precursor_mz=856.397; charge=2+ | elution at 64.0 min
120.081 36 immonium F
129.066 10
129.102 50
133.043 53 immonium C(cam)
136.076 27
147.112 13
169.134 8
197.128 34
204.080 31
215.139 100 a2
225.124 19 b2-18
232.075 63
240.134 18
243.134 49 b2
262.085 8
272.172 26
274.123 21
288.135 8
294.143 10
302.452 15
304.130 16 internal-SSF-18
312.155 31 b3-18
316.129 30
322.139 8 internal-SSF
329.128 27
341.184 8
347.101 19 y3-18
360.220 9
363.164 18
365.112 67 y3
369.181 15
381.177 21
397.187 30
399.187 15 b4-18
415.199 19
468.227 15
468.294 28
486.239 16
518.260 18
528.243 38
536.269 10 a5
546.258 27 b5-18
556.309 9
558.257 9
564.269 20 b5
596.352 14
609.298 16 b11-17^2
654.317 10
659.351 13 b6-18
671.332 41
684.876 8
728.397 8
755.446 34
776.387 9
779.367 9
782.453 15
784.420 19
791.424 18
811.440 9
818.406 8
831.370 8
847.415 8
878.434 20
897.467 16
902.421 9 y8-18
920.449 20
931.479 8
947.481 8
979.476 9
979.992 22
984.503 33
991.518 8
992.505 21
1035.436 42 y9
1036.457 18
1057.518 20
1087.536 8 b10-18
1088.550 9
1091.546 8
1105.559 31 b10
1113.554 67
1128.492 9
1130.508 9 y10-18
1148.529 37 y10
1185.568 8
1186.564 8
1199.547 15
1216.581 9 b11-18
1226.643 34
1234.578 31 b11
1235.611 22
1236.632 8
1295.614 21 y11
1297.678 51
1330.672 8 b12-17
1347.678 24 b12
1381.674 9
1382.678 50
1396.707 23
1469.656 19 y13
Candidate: ELSSFIDKGQELC(+57.02)AD
Posterior probability: 99%
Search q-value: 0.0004; Species: Homo sapiens; Precursor neutral mass: 1710.779 Da; Specificity: one end was not made by the enzyme; Stretches of unproven order: E1-L2, D7-Q10, C13-D15

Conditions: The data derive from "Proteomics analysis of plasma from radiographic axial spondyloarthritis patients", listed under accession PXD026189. The biological source of the sample is Homo sapiens. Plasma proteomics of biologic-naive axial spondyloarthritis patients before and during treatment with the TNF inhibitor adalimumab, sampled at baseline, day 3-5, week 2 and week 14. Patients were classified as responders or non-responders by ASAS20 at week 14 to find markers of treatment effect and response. Sample conditions: material: depleted plasma; treatment: adalimumab; clinical group: axial spondyloarthritis, responder. Digestion: trypsin. Which instrument? Q Exactive HF.